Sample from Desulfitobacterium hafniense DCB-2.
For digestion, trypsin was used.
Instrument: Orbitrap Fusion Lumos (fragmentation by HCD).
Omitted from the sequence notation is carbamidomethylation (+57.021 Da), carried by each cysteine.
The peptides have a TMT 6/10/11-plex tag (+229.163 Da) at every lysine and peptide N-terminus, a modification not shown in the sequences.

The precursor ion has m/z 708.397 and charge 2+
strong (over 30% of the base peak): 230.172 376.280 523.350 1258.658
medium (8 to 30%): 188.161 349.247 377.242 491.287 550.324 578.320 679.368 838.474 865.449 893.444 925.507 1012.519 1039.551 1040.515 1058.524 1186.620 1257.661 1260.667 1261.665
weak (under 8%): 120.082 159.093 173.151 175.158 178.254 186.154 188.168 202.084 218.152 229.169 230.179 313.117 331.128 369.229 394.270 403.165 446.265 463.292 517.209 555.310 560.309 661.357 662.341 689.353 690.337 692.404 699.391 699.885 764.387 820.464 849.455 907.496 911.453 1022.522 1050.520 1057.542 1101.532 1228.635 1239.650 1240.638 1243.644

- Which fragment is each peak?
  y1 +K = 376.280, y2 +F = 523.350, y4 +EW = 838.474, y5 +S = 925.507, y6 +N = 1039.551, b1 +F = 377.242, b2 +N = 491.287, b3 +S = 578.320, b5 +EW = 893.444, b6 +F = 1040.515, y3-NH3 = 692.404, y4-H2O = 820.464, y5-H2O = 907.496, y6-NH3 = 1022.522, b3-H2O = 560.309, b4-H2O = 689.353, b4-NH3 = 690.337, a1 = 349.247, a2 = 463.292, a3 = 550.324, a5 = 865.449, a6 = 1012.519, parent-H2O++ = 699.391, parent-NH3++ = 699.885, int. NS = 202.084, int. NSE-H2O = 313.117, int. NSE = 331.128, int. SEW = 403.165, int. NSEW = 517.209, imm F = 120.082, imm W = 159.093, whole tag = 230.172

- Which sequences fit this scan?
  FNSEWFK (prob. 0.98)